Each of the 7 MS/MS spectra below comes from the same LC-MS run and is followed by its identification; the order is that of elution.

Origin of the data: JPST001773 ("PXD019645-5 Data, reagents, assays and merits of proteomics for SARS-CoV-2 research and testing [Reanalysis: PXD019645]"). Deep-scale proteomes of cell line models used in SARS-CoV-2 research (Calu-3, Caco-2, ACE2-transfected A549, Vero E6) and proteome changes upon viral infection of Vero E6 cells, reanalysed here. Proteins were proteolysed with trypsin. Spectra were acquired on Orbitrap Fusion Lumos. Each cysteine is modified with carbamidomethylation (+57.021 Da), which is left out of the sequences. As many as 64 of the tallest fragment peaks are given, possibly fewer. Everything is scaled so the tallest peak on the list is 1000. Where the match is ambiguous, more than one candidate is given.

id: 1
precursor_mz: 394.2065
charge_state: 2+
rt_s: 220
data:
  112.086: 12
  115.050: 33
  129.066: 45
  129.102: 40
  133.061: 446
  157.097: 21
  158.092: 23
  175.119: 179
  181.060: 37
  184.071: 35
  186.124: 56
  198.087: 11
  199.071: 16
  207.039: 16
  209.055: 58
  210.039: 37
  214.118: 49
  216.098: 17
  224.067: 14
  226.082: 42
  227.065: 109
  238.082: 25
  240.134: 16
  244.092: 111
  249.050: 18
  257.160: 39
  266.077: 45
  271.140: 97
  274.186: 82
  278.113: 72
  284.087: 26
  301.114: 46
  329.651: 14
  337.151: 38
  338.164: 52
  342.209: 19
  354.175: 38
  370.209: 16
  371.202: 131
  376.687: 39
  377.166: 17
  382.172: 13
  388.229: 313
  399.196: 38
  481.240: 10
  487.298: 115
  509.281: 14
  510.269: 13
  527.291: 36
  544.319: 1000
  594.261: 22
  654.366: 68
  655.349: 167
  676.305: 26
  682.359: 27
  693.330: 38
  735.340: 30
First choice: DQGVNVR
Estimated confidence: 99%
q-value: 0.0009
Assignments: 112.086: immonium R-17, 129.102: int(GV-28), 157.097: int(GV), 158.092: y1-17, 175.119: y1, 186.124: int(VN-28), 214.118: int(VN), 216.098: a2, 226.082: b2-18, 227.065: b2-17, 244.092: b2, 257.160: y2-17, 271.140: int(GVN), 274.186: y2, 284.087: b3-17, 301.114: b3, 370.209: int(GVNV), 371.202: y3-17, 382.172: b4-18, 388.229: y3, 399.196: int(QGVN), 487.298: y4, 527.291: y5-17, 544.319: y5, 655.349: y6-17

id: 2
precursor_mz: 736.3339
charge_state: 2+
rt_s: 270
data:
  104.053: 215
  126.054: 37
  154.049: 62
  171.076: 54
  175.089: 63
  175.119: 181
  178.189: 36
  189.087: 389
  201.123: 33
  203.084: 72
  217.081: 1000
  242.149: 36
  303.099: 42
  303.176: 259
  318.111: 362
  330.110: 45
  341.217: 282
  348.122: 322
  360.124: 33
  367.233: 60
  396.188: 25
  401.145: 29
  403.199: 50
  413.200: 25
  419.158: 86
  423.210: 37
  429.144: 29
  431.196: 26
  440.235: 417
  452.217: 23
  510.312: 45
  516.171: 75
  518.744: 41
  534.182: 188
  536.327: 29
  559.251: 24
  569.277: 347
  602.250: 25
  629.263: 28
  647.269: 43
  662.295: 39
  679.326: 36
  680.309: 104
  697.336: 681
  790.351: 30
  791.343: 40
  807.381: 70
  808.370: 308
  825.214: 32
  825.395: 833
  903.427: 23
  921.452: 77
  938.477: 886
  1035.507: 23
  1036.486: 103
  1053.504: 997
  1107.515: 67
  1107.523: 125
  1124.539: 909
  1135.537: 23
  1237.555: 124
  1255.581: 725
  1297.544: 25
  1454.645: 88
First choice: SEMADLQQEHQR
Estimated confidence: 99%
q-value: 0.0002
Assignments: 104.053: immonium M, 175.089: int(MA-28), 175.119: y1, 189.087: a2, 203.084: int(MA), 217.081: b2, 242.149: int(LQ), 303.176: y2, 318.111: int(MAD), 330.110: b3-18, 348.122: b3, 401.145: b4-18, 413.200: y6^2, 419.158: b4, 423.210: y3-17, 431.196: int(MADL), 440.235: y3, 516.171: b5-18, 518.744: y8-17^2, 534.182: b5, 569.277: y4, 629.263: b6-18, 647.269: b6, 679.326: y5-18, 680.309: y5-17, 697.336: y5, 807.381: y6-18, 808.370: y6-17, 825.395: y6, 921.452: y7-17, 938.477: y7, 1036.486: y8-17, 1053.504: y8, 1107.515: y9-17, 1124.539: y9, 1255.581: y10, 1297.544: b11

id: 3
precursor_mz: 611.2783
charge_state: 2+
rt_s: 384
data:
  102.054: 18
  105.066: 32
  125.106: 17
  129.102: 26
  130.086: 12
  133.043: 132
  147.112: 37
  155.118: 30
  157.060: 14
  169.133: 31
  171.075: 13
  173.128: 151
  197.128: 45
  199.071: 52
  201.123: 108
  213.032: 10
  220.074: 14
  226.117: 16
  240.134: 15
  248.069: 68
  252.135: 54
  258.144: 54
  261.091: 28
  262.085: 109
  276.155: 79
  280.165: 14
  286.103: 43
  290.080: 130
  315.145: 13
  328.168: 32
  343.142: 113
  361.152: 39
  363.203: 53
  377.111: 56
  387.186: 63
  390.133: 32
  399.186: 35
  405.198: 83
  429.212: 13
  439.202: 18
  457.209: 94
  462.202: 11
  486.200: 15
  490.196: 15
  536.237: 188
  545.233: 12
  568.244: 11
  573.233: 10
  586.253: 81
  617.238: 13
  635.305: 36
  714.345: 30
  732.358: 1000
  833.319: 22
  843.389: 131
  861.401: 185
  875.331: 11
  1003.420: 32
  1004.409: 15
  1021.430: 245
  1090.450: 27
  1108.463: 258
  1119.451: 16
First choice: LSCEPVMEEK
Estimated confidence: 99%
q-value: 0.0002
Assignments: 102.054: immonium E, 129.102: y1-18, 130.086: y1-17, 133.043: immonium C(cam), 147.112: y1, 169.133: int(PV-28), 173.128: a2, 197.128: int(PV), 201.123: b2, 220.074: int(SC-28), 248.069: int(SC), 258.144: y2-18, 261.091: int(ME), 262.085: int(CE-28), 276.155: y2, 290.080: int(CE), 328.168: int(PVM), 343.142: b3-18, 361.152: b3, 377.111: int(SCE), 387.186: y3-18, 390.133: int(MEE), 405.198: y3, 457.209: int(EPVM), 462.202: a4, 486.200: int(CEPV), 490.196: b4, 536.237: y4, 586.253: int(PVMEE), 635.305: y5, 714.345: y6-18, 732.358: y6, 843.389: y7-18, 861.401: y7, 1003.420: y8-18, 1004.409: y8-17, 1021.430: y8, 1090.450: y9-18, 1108.463: y9

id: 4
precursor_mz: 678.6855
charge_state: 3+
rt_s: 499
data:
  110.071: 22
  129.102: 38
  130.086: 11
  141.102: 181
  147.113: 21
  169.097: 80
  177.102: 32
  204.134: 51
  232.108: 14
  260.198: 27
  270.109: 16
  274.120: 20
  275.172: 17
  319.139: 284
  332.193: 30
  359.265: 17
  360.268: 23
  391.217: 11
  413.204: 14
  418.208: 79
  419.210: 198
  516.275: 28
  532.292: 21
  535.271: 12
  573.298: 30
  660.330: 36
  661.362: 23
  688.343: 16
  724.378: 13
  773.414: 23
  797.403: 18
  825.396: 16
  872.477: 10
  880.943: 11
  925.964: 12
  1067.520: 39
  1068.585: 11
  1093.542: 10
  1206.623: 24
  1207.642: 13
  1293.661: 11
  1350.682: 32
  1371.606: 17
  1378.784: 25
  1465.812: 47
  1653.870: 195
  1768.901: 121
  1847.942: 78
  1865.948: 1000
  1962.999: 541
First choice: APPDGMSGPRPVVLSGPSGAGK
Estimated confidence: 99%
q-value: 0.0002
Assignments: 129.102: y1-18, 130.086: y1-17, 141.102: a2, 147.113: y1, 169.097: b2, 204.134: y2, 270.109: int(PDG), 275.172: y3, 332.193: y4, 516.275: y6, 573.298: y7, 660.330: y8, 773.414: y9, 872.477: y10, 1378.784: y15, 1465.812: y16, 1653.870: y18, 1768.901: y19, 1847.942: y20-18, 1865.948: y20, 1962.999: y21

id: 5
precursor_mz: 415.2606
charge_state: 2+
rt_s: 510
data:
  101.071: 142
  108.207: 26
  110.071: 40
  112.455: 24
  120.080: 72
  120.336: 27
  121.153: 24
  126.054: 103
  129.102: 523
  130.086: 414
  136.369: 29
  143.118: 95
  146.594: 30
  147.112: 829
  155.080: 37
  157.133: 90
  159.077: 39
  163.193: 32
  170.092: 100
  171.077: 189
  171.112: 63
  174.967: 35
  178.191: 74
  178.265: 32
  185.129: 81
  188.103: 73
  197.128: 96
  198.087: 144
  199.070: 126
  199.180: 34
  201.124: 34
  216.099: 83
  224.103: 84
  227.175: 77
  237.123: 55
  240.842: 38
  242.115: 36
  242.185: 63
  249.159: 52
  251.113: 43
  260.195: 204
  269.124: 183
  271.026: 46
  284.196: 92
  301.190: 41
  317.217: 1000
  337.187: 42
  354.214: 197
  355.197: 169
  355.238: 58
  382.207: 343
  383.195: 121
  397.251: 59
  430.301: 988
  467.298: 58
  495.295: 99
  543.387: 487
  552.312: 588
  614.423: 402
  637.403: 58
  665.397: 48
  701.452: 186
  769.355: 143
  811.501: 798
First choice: QSALLGLK
Estimated confidence: 99%
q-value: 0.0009
Assignments: 101.071: a1, 129.102: y1-18, 130.086: y1-17, 143.118: int(LG-28), 147.112: y1, 157.133: int(AL-28), 159.077: int(SA), 171.112: int(LG), 185.129: int(AL), 188.103: a2, 198.087: b2-18, 199.070: b2-17, 199.180: int(LL-28), 216.099: b2, 227.175: int(LL), 242.185: y2-18, 260.195: y2, 269.124: b3-18, 284.196: int(LLG), 317.217: y3, 382.207: b4-18, 383.195: b4-17, 430.301: y4, 495.295: b5-18, 543.387: y5, 552.312: b6-18, 614.423: y6, 665.397: b7-18, 701.452: y7

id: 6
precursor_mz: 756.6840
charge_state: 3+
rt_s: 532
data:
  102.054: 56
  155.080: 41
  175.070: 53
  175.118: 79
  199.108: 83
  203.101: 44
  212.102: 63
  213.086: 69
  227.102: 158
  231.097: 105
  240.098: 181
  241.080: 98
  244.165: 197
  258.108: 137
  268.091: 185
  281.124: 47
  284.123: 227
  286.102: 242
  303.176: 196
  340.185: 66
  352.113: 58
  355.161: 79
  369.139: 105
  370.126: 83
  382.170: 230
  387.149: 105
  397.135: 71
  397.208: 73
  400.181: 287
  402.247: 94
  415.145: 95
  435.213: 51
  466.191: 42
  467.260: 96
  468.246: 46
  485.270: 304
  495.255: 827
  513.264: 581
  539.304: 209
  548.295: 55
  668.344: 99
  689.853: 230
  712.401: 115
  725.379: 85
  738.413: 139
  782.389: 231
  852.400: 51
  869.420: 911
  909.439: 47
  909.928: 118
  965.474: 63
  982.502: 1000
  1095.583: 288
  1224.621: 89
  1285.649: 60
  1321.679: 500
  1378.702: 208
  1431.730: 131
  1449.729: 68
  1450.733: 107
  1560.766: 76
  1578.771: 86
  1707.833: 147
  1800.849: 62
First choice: DSTEQEEAGPEILSNEHVGAR
Estimated confidence: 99%
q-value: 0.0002
Assignments: 102.054: immonium E, 155.080: int(GP), 175.070: a2, 175.118: y1, 199.108: int(PE-28), 203.101: int(TE-28), 213.086: int(TE-18), 227.102: int(PE), 231.097: int(TE), 240.098: int(EQ-18), 258.108: int(EQ), 284.123: int(GPE), 286.102: b3-18, 303.176: y3, 340.185: int(PEI), 355.161: int(EAGP), 369.139: int(EQE-18), 387.149: int(EQE), 397.208: int(GPEI), 402.247: y4, 415.145: b4-18, 435.213: y8^2, 539.304: y5, 548.295: y10^2, 668.344: y6, 689.853: y13^2, 725.379: y14^2, 782.389: y7, 852.400: y8-17, 869.420: y8, 909.439: y17-18^2, 909.928: y17-17^2, 965.474: y9-17, 982.502: y9, 1095.583: y10, 1224.621: y11, 1321.679: y12, 1378.702: y13, 1431.730: y14-18, 1449.729: y14, 1450.733: y14 M+1, 1560.766: y15-18, 1578.771: y15, 1707.833: y16

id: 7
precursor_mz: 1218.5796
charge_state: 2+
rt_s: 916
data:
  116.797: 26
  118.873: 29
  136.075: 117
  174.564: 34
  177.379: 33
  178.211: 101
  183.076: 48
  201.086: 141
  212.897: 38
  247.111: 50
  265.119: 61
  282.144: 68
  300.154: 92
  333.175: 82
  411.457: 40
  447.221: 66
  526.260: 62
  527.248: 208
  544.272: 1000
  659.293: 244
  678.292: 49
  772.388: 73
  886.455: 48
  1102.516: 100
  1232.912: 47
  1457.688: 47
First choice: EAVYTMGLNGGQLGCLLDPNGEK
Estimated confidence: 90%
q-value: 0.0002
Assignments: 136.075: immonium Y, 183.076: b2-18, 201.086: b2, 265.119: int(YT), 282.144: b3-18, 300.154: b3, 333.175: y3, 447.221: y4, 526.260: y5-18, 527.248: y5-17, 544.272: y5, 659.293: y6, 772.388: y7, 1102.516: y10, 1457.688: y14